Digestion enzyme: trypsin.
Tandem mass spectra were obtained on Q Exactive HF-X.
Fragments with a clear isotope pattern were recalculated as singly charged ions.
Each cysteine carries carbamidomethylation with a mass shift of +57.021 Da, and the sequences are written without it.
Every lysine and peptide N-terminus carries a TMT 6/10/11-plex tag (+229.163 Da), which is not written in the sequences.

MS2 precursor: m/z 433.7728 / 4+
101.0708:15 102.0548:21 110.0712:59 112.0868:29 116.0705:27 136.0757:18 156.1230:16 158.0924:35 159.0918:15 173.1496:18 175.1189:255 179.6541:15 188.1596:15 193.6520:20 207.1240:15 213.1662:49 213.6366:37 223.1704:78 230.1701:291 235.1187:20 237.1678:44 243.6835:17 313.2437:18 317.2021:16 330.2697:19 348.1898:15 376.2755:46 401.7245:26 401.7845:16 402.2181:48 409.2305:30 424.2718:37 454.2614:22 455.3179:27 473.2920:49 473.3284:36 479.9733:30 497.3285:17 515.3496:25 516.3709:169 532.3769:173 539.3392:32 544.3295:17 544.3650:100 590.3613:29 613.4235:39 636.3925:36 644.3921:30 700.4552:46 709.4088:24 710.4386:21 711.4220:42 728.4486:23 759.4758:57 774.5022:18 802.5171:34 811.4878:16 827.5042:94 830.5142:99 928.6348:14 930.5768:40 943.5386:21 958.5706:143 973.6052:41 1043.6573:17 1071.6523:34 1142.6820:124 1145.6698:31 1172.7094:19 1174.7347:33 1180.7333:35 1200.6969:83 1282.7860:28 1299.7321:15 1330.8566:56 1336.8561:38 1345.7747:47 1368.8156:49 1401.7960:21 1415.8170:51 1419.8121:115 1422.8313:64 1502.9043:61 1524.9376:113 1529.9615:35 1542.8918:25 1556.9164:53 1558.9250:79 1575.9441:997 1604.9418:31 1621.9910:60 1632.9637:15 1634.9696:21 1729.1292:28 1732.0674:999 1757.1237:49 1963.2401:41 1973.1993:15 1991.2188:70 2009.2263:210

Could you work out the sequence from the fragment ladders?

The neutral mass calculated from the precursor m/z 433.7728 and charge 4+ is 1731.062 Da.

Here is the y series, read from the C-terminus and starting from water plus a proton (19.018):
y1 175.1189: +156.1011 = R
y2 532.3769: +357.2580 = K(+229.16)
y4 774.5022: +242.1253 = a gap that may be E + L/I (this step gives no order)
y6 973.6052: +199.1030 = a gap that may be A + Q (this step gives no order)
y7 1330.8566: +357.2514 = K(+229.16)
How far from the last y ion to MH+? 401.21 = a gap that may be D + G, after taking off the terminal +229.16 (this step gives no order)

b fragments, read from the N-terminus, starting with one proton (1.007):
b2 402.2181: +401.2108 = a gap that may be D + G, after taking off the terminal +229.16 (this step gives no order)
b3 759.4758: +357.2577 = K(+229.16)
b4 830.5142: +71.0384 = A
b5 958.5706: +128.0564 = Q
b6 1071.6523: +113.0817 = L/I
b7 1200.6969: +129.0446 = E
Last b ion to whole peptide (MH+, less water): 513.36 = a gap that may be K(+229.16) + R (this step gives no order)

That gives [401.2108 Da]KAQLEKR; these steps do not settle the rest. Each L may be isoleucine.

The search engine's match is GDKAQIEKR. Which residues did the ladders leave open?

The gap of 401.2108 is (tmt)-GD, calculated 401.211.
Its calculated mass is 1731.061 Da, and the precursor gives 1731.062.

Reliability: 0.99
Matched peaks: prec (1732.0674) | tag ion (230.1701) | y1 (175.1189) | y2 (532.3769) | b5 (958.5706) | b4 (830.5142) | b7 (1200.6969) | b3 (759.4758) | y7 (1330.8566) | b2 (402.2181) | y6 (973.6052) | a5 (930.5768) | y1-17 (158.0924) | a4 (802.5171) | b6 (1071.6523) | y3-17 (644.3921) | imm. R-17 (112.0868) | y2-17 (515.3496) | imm. E (102.0548) | a7 (1172.7094) | y4 (774.5022) | a6 (1043.6573) | imm. Q (101.0708)